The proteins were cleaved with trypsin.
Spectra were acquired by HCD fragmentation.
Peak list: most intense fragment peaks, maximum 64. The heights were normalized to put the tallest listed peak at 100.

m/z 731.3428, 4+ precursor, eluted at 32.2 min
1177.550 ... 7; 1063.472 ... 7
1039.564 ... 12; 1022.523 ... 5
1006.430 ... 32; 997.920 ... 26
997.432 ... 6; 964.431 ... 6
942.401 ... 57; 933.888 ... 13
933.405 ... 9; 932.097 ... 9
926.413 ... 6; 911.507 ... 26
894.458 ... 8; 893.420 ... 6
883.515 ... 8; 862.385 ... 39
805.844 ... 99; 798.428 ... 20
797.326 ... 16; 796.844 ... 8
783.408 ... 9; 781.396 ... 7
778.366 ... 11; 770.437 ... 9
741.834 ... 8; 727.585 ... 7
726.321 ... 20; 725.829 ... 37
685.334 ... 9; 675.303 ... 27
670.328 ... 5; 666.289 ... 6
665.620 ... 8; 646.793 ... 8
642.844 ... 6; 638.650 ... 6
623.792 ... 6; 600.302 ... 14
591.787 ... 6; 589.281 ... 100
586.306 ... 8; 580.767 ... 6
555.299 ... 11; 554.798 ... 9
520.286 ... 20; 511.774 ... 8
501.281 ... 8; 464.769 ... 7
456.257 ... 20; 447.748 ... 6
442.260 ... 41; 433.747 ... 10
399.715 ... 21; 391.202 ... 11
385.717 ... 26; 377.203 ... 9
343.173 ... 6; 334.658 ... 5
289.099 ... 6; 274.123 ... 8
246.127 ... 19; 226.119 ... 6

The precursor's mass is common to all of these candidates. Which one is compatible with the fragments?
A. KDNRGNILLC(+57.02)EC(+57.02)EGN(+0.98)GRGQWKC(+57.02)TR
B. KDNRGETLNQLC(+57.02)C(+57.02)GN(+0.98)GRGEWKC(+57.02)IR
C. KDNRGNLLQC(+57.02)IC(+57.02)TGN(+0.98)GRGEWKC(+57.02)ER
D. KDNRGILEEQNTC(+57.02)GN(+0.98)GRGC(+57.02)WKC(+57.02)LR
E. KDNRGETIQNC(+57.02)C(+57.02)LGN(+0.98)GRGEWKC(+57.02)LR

C. How many b and y ions does each candidate match? 8 for A, 1 for B, 21 for C, 3 for D and 1 for E.

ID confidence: 99%
Identified fragments: y5 778.37; y7 964.43; y9 1177.55; y9^2+ 589.28; y10^2+ 646.79; y11^2+ 675.30; y12^2+ 725.83; y13^2+ 805.84; y14^2+ 862.39; y15^2+ 942.40; y16^2+ 1006.43; y23^3+ 932.10; b6 685.33; b6^2+ 343.17; b7 798.43; b7^2+ 399.72; b8 911.51; b8^2+ 456.26; b9 1039.56; b9^2+ 520.29; b10^2+ 600.30; y9-17^2+ 580.77; y13-18^2+ 796.84; y13-17^2+ 797.33; y15-18^2+ 933.41; y15-17^2+ 933.89; y16-18^2+ 997.43; y16-17^2+ 997.92; b2-18 226.12; b6-17^2+ 334.66; b7-17 781.40; b7-17^2+ 391.20; b8-17^2+ 447.75; b9-17^2+ 511.77; b10-17^2+ 591.79; a8 883.52; int(C(+57.02)I-28) 246.13; int(C(+57.02)I) 274.12; int(QC(+57.02)) 289.10